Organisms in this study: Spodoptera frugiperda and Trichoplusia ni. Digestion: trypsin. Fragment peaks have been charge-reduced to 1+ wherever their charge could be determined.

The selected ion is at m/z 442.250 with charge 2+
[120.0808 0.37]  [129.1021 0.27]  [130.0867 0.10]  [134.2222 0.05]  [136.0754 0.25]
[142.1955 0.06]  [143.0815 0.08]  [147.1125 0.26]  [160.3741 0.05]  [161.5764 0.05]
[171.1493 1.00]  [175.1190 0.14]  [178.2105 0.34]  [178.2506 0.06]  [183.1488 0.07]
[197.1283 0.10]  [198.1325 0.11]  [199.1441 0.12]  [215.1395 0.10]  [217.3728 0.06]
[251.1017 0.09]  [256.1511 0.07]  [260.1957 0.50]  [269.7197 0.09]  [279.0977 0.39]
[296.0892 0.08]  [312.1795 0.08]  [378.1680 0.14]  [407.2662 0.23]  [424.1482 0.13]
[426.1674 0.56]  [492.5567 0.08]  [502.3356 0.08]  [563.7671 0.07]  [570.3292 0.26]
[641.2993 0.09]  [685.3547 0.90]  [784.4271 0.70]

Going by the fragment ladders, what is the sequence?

Precursor m/z 442.250, charge 2+, neutral mass 882.485 Da.

y-ion series, C-terminus onward, starting at 19.018 (water plus a proton):
y1 147.1125: +128.0947 = K
y2 260.1957: +113.0832 = L/I
y3 407.2662: +147.0705 = F
y4 570.3292: +163.0630 = Y
y5 685.3547: +115.0255 = D
y6 784.4271: +99.0724 = V
Taking the last y ion from MH+ leaves 99.07 = V

The peptide that matches is VVDYFLK, with a calculated mass of 882.485 Da. Telling L from I takes more than these masses.

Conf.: probable, 95%
Runners-up: VVDYFIK (unlikely, 5%)
Fragment annotation (best match): 147.1125 (y1) | 260.1957 (y2) | 407.2662 (y3) | 570.3292 (y4) | 685.3547 (y5) | 784.4271 (y6) | 199.1441 (b2) | 129.1021 (y1-H2O) | 130.0867 (y1-NH3) | 171.1493 (a2) | 251.1017 (DY-CO internal) | 279.0977 (DY internal) | 378.1680 (VDY internal) | 426.1674 (DYF internal) | 120.0808 (F immonium) | 136.0754 (Y immonium)